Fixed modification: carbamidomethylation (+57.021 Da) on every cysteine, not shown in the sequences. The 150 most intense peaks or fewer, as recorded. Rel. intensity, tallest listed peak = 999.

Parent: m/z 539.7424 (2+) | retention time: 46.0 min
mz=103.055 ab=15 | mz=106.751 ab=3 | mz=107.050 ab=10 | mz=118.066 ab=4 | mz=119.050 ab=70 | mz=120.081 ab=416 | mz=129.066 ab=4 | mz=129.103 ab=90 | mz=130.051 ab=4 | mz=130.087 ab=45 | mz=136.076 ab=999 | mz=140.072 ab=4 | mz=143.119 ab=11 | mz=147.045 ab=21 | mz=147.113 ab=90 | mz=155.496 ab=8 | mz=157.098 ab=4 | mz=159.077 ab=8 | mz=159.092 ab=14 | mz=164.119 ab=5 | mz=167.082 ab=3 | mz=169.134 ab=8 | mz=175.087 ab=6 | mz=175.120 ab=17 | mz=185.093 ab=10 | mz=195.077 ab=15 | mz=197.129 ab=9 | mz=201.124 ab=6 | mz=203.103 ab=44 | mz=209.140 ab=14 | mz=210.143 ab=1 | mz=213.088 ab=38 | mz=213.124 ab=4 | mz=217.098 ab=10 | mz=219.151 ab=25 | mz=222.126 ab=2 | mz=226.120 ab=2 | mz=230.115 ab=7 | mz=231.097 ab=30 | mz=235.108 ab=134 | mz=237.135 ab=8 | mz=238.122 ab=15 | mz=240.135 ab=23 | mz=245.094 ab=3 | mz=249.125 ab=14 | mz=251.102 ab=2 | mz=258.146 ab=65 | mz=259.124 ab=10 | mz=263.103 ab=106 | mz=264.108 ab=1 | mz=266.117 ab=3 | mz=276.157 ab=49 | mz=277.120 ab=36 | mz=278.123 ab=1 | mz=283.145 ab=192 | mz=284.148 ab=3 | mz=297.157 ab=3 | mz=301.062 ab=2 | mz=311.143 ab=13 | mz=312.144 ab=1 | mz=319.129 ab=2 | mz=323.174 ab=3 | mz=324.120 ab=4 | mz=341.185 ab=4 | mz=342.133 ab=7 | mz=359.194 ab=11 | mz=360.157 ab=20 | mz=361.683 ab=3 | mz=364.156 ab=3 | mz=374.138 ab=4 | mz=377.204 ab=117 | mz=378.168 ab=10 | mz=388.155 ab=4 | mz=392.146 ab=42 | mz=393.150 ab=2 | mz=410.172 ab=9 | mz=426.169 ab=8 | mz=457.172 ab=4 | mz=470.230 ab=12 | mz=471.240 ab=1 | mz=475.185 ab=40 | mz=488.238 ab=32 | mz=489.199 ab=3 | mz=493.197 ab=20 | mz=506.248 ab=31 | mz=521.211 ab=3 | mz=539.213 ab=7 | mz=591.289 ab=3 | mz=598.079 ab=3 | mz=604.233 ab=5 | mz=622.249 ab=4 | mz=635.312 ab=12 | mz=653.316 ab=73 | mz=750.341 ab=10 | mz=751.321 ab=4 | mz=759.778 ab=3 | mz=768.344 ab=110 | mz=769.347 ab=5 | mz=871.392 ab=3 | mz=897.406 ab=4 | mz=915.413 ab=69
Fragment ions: {"147.11": "y1", "276.16": "y2", "377.20": "y3", "506.25": "y4", "653.32": "y5", "768.34": "y6", "915.41": "y7", "311.14": "b2", "426.17": "b3", "129.10": "y1-H2O", "130.09": "y1-NH3", "258.15": "y2-H2O", "359.19": "y3-H2O", "488.24": "y4-H2O", "635.31": "y5-H2O", "751.32": "y6-NH3", "897.41": "y7-H2O", "283.15": "a2", "203.10": "internal-ET-CO", "213.09": "internal-ET-H2O", "231.10": "internal-ET", "235.11": "internal-FD-CO", "249.13": "internal-FE-CO", "263.10": "internal-FD", "277.12": "internal-FE", "360.16": "internal-FET-H2O", "374.14": "internal-DFE-H2O", "378.17": "internal-FET", "392.15": "internal-DFE", "410.17": "internal-FDF", "493.20": "internal-DFET", "539.21": "internal-FDFE", "120.08": "imm F", "136.08": "imm Y", "264.11": "internal-FD M+1", "278.12": "internal-FE M+1", "284.15": "a2 M+1", "312.14": "b2 M+1", "393.15": "internal-DFE M+1", "769.35": "y6 M+1"}
Putative peptide: YFDFETEK
Estimated confidence: very high
Modified residues: none | Calculated monoisotopic mass: 1077.4655 Da | Cleavages seen: 7 of 7 | Source protein: Putative sugar transporter subunit: ATP-binding component of ABC superfamily transporter (ycjV, A0A0B7H0P6) | Protein positions: 354-361 | Order not fixed by the main ion series: none

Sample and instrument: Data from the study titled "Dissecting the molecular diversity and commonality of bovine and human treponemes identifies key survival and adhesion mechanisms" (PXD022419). The sample: material: cell pellet. The protease used was trypsin. Acquired on Q Exactive.